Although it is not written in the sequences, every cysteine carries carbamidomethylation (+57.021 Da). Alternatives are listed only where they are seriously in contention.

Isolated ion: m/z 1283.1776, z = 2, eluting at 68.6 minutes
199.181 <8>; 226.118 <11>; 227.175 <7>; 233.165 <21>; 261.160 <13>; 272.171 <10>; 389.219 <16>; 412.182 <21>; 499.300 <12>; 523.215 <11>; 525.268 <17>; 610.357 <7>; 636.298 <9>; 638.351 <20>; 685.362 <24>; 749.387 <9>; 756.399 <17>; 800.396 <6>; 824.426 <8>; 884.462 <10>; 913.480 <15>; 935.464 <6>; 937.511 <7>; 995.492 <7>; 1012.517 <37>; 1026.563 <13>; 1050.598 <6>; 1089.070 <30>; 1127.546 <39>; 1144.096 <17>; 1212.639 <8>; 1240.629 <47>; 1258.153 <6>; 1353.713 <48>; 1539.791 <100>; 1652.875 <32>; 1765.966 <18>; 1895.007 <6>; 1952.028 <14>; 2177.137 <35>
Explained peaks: 272.171 [y2 +RP], 499.300 [y4 +NL], 685.362 [y6 +GE], 756.399 [y7 +A], 884.462 [y8 +Q], 1012.517 [y9 +Q], 1127.546 [y10 +D], 1240.629 [y11 +L], 1353.713 [y12 +L], 1539.791 [y13 +W], 1652.875 [y14 +I], 1765.966 [y15 +L], 1895.007 [y16 +E], 1952.028 [y17 +G], 2177.137 [y19 +PQ], 1089.070 [y19^2+], 261.160 [b2 +FI], 389.219 [b3 +Q], 800.396 [b7], 913.480 [b8 +L], 1026.563 [b9 +I], 1212.639 [b10 +W], 995.492 [y9-17], 1144.096 [y20-18^2+], 233.165 [a2], 199.181 [LI-28 internal], 226.118 [QP internal], 227.175 [LI internal], 412.182 [PQGE internal], 525.268 [PQGEL internal], 638.351 [PQGELI internal]
Candidate peptides:
1) FIQPQGELIWLLDQQAGENLRP (prob. 0.99)
Modifications: none
Elemental formula: C117H181N31O34
Precursor error: +0.8 ppm
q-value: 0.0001
Source protein: 6-phosphogluconolactonase (pgl, P74618)
Species: Synechocystis sp.

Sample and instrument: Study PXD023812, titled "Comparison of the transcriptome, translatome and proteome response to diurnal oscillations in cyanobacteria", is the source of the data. Sample species: Synechocystis sp. PCC 6803 substr. GT-I. Enzyme used for proteolysis: trypsin. Instrument and fragmentation method: Q Exactive HF, HCD.